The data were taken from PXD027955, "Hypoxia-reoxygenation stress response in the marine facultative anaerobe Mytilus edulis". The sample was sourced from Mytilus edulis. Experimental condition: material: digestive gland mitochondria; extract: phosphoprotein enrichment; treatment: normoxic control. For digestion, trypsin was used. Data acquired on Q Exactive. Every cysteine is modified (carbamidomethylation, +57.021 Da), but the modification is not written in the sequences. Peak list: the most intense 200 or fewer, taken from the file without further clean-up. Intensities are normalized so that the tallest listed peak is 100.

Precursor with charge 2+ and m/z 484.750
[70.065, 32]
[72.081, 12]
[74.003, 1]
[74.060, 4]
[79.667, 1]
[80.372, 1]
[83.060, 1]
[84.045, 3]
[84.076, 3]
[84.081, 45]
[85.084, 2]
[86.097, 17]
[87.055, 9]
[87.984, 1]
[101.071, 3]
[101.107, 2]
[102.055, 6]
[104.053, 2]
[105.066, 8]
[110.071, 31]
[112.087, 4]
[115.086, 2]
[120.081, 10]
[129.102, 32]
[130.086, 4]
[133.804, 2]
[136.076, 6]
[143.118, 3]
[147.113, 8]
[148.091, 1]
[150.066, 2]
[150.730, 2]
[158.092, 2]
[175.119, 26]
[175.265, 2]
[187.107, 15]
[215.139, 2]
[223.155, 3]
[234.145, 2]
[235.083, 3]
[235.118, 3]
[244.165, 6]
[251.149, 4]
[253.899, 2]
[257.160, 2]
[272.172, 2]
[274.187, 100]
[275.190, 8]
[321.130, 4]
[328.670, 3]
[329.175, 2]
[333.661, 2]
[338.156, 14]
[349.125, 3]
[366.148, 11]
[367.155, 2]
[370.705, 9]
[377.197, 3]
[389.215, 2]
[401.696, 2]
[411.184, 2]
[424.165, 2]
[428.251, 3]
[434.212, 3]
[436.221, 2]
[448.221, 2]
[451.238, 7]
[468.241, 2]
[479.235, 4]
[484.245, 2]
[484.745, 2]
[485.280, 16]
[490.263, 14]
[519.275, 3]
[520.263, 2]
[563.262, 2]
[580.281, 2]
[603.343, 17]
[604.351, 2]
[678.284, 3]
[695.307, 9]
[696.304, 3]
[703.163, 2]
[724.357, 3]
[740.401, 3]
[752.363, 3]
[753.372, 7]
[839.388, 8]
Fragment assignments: 175.12 is y1 | 274.19 is y2 | 389.22 is y3 | 490.26 is y4 | 603.34 is y5 | 740.40 is y6 | 370.71 is y6++ | 366.15 is b4 | 479.24 is b5 | 580.28 is b6 | 695.31 is b7 | 158.09 is y1-NH3 | 257.16 is y2-NH3 | 349.13 is b4-NH3 | 563.26 is b6-NH3 | 678.28 is b7-NH3 | 87.06 is a2 | 338.16 is a4 | 451.24 is a5 | 484.75 is prec++ | 215.14 is IT internal | 223.16 is HI-CO internal | 251.15 is HI internal | 72.08 is Imm-V | 74.06 is Imm-T | 86.10 is Imm-L/I | 110.07 is Imm-H | 112.09 is Imm-R-NH3 | 275.19 is y2 isotope | 367.16 is b4 isotope | 604.35 is y5 isotope | 696.30 is b7 isotope
Peptide: GGNHITDVR, probability 99%
Molecular formula: C39H65N15O14; Calculated monoisotopic mass: 967.4835 Da; Bond coverage: 6 of 8; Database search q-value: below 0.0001; From protein: ANPEP (MEDL_617, A0A8S3PNA1); Taxon: Mytilus edulis; Observed mass: 967.485 Da; Order not fixed by the main ion series: G1-N3